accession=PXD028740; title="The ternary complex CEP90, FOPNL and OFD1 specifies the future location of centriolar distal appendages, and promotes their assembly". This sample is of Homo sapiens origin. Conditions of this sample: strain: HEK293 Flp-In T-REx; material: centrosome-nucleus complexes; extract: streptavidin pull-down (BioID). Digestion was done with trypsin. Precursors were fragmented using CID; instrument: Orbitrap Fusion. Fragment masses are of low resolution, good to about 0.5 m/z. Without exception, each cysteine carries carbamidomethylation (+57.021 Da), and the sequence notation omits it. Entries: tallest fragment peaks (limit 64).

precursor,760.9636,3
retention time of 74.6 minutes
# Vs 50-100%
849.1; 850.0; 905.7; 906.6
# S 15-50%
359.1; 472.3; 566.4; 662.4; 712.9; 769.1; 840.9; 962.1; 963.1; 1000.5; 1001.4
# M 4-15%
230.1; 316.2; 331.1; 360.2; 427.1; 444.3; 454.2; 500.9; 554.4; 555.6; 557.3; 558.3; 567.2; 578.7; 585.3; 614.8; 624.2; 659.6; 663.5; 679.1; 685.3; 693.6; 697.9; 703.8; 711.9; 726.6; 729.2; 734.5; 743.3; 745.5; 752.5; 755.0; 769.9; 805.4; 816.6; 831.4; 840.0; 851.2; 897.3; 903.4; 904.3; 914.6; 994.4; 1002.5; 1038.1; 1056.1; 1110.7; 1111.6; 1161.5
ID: DGGELLCCDTCPSSYHIHC
Estimated probability: 99%
Mods: only the fixed ones | Chemical formula: C91H137N27O34S4 | Mass error: -0.6 ppm | Cleavages seen: 11 of 18 | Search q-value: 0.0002 | Protein: Chromodomain-helicase-DNA-binding protein 4 (CHD4, Q14839) | Protein positions: 457-475 | Organism: Homo sapiens | Neutral mass: 2279.869 Da | Termini: one end was not made by the enzyme
Assigned peaks: b3 230.1, y2 316.2, a4 331.1, b4 359.1, b4 M+1 360.2, a5 444.3, b5-H2O 454.2, b5 472.3, y8^2 500.9, a6 557.3, y4 or y13^3 566.4, b6 585.3, y17^3 703.8, y5 729.2, b7 745.5, precursor-H2O^3 755.0, y12^2 769.1, y6 816.6, y13-H2O^2 840.0, y13^2 849.1, y7 903.4, y14^2 905.7, y15^2 962.1, y8 1000.5, y8 M+1 1001.4